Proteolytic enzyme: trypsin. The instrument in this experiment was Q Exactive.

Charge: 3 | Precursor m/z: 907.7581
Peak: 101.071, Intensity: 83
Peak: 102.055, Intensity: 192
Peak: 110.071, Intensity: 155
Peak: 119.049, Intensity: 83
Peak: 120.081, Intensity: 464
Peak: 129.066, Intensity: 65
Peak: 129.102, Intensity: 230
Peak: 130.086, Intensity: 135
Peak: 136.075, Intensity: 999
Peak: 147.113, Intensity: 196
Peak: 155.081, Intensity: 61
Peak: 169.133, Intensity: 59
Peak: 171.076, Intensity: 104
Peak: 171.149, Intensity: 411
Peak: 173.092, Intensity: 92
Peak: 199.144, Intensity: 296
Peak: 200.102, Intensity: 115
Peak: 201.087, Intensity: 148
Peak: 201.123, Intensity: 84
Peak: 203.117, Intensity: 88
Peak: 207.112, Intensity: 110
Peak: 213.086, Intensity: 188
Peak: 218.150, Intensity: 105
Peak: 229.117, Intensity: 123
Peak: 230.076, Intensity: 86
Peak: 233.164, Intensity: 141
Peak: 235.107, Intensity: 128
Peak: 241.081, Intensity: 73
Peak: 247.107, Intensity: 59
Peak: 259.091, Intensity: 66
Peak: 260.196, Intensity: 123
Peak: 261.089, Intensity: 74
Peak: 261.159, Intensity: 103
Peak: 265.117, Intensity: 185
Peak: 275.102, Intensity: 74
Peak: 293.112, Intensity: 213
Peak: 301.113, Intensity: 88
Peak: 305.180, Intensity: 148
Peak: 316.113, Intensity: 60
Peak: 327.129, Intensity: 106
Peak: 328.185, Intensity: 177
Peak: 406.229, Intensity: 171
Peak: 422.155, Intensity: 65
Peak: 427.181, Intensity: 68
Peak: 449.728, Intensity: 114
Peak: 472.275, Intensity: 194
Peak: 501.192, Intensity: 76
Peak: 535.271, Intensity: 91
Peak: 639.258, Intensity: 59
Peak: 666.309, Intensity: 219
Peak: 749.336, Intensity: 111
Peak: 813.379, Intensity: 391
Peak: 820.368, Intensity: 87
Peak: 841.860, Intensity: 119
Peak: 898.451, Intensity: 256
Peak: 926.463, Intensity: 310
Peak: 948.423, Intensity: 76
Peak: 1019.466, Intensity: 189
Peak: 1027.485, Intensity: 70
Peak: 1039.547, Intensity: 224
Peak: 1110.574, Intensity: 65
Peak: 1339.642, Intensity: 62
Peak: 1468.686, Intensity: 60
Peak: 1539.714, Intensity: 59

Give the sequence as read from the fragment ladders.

The precursor ion at m/z 907.7581 carries charge 3+, so its neutral mass is 2720.252 Da.

From the C-terminus, the y series, with water plus one proton (19.018) as its origin:
y1 147.113: +128.095 = K
y2 218.150: +71.037 = A
y3 305.180: +87.030 = S
y4 406.229: +101.049 = T
y5 535.271: +129.042 = E
y6 666.309: +131.038 = M
y7 813.379: +147.070 = F
y8 926.463: +113.084 = L/I
y9 1039.547: +113.084 = L/I
y10 1110.574: +71.027 = A
y12 1339.642: +229.068 = a gap (could be D + N, in either order)
y13 1468.686: +129.044 = E
y14 1539.714: +71.028 = A
Spacing between the final y ion and MH+: 1181.55 = an unassigned stretch

b series, reading in from the N-terminus, initial value a proton (1.007):
b2 199.144: +198.137 = maybe V + V
b3 328.185: +129.041 = E
b? 749.336: +421.151 = an unassigned stretch
b? 820.368: +71.032 = A
b? 948.423: +128.055 = Q
b? 1019.466: +71.043 = A

Given the precursor mass, the b ion at 1019.466 and the y ion at 1539.714 break bonds that are 163.09 apart: Y

Reading, N- to C-terminus: <gap 198.137>E<gap 421.151>AQAYAE<gap 229.068>ALLFMETSAK (unresolved stretches are given as masses). Each L may be isoleucine.

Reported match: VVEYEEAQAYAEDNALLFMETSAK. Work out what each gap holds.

198.137 Da is VV, whose residues add up to 198.137.
421.151 Da is YEE, whose residues add up to 421.149.
229.068 Da is DN, whose residues add up to 229.070.
Peptide mass: 2720.253 Da (calculated).

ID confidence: secure, 99%
Labelled peaks:
101.071 immonium Q
102.055 immonium E
120.081 immonium F
129.102 y1-18
130.086 y1-17
136.075 immonium Y
147.113 y1
171.149 a2
173.092 int. EA-28
199.144 b2
200.102 int. AQ
201.087 int. EA
201.123 y2-17
207.112 int. AY-28
218.150 y2
229.117 int. VE
230.076 int. DN
233.164 int. LF-28
235.107 int. AY
241.081 int. EE-18
259.091 int. EE
261.089 int. ME
261.159 int. LF
265.117 int. EY-28
275.102 int. EY-18
293.112 int. EY
301.113 int. DNA
305.180 y3
316.113 int. AED
328.185 b3
406.229 y4
422.155 int. EYE
535.271 y5
666.309 y6
749.336 b6
813.379 y7
820.368 b7
926.463 y8
948.423 b8
1019.466 b9
1039.547 y9
1110.574 y10
1339.642 y12
1468.686 y13
1539.714 y14